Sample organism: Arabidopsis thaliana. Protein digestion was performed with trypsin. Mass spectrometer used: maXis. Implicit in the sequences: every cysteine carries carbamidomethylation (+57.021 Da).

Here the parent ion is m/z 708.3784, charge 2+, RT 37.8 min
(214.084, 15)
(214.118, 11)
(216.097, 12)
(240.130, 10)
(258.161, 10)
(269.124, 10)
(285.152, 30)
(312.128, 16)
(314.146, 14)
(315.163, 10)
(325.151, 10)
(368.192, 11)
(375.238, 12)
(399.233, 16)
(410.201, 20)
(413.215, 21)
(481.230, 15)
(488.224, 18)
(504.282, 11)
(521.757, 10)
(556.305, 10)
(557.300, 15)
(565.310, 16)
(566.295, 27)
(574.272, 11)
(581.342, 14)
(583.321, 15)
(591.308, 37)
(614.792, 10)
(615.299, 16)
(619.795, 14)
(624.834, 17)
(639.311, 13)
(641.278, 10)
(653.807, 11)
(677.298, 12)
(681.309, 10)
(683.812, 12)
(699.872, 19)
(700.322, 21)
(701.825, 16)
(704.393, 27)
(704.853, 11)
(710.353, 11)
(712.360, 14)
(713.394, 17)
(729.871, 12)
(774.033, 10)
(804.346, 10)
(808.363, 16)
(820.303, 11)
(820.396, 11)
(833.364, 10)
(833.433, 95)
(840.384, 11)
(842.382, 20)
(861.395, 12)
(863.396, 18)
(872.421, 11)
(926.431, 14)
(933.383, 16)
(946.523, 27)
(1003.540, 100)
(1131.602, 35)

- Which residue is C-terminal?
  Arginine (R)

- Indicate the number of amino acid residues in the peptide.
  Residue count: 14.

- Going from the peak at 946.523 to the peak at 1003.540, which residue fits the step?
  Measured gap 57.017 versus residue mass 57.021: a match to glycine (G).

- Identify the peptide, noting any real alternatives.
  GVGAQGIELSETVR
How sure: 99%

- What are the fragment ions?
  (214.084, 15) ?
(214.118, 11) b3
(216.097, 12) ?
(240.130, 10) ?
(258.161, 10) ?
(269.124, 10) ?
(285.152, 30) b4
(312.128, 16) ?
(314.146, 14) int. GAQG
(315.163, 10) ?
(325.151, 10) ?
(368.192, 11) ?
(375.238, 12) y3
(399.233, 16) ?
(410.201, 20) ?
(413.215, 21) b5
(481.230, 15) ?
(488.224, 18) ?
(504.282, 11) y4
(521.757, 10) ?
(556.305, 10) ?
(557.300, 15) y10-H2O^2+
(565.310, 16) b7-H2O
(566.295, 27) y10^2+
(574.272, 11) y5-NH3
(581.342, 14) ?
(583.321, 15) b7
(591.308, 37) y5
(614.792, 10) ?
(615.299, 16) ?
(619.795, 14) ?
(624.834, 17) ?
(639.311, 13) ?
(641.278, 10) ?
(653.807, 11) ?
(677.298, 12) ?
(681.309, 10) ?
(683.812, 12) ?
(699.872, 19) precursor-NH3^2+
(700.322, 21) ?
(701.825, 16) ?
(704.393, 27) y6
(704.853, 11) ?
(710.353, 11) ?
(712.360, 14) b8
(713.394, 17) ?
(729.871, 12) ?
(774.033, 10) ?
(804.346, 10) ?
(808.363, 16) ?
(820.303, 11) ?
(820.396, 11) ?
(833.364, 10) ?
(833.433, 95) y7
(840.384, 11) ?
(842.382, 20) ?
(861.395, 12) ?
(863.396, 18) ?
(872.421, 11) ?
(926.431, 14) ?
(933.383, 16) ?
(946.523, 27) y8
(1003.540, 100) y9
(1131.602, 35) y10